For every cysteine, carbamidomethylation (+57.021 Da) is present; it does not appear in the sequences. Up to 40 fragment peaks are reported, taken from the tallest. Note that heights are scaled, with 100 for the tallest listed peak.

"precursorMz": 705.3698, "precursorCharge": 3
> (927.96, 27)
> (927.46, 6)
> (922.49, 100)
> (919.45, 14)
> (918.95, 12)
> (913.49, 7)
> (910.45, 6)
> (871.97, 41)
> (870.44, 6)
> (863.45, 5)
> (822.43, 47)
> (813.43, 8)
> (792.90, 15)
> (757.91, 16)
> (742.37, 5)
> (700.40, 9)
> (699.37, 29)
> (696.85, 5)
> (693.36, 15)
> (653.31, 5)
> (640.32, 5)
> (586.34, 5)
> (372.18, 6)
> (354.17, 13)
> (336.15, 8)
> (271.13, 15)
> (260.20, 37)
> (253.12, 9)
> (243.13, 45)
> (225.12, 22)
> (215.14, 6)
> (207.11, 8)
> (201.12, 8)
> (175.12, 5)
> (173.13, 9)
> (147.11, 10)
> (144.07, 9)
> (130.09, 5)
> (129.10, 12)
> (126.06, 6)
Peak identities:
mz,ion
922.49,y16++
822.43,y14++
243.13,a2
871.97,y15++
260.20,y2
699.37,parent-H2O+++
927.96,b16++
757.91,y13++
271.13,b2
919.45,b16-H2O++ M+1
354.17,b3-H2O
129.10,y1-H2O
918.95,b16-H2O++
147.11,y1
253.12,b2-H2O
144.07,a1
173.13,int VT-CO
700.40,y12++
201.12,int VT
813.43,y14-H2O++
913.49,y16-H2O++
372.18,b3
870.44,b15++
130.09,y1-NH3
586.34,y10++
863.45,y15-NH3++
Peptide: [Acetyl]-EVTVEDLDEKRAQIADLK
Match confidence: fair
Other contenders: none
Measured neutral mass: 2113.088 Da

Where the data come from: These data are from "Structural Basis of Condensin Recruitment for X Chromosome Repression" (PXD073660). This sample is of Caenorhabditis elegans origin. Experimental condition: treatment: BS3 cross-linking; dose: 0.5 mM BS3; extract: in-gel trypsin digest of cross-linked bands. Peptides were produced with trypsin as the protease. Spectrometer: Orbitrap Ascend.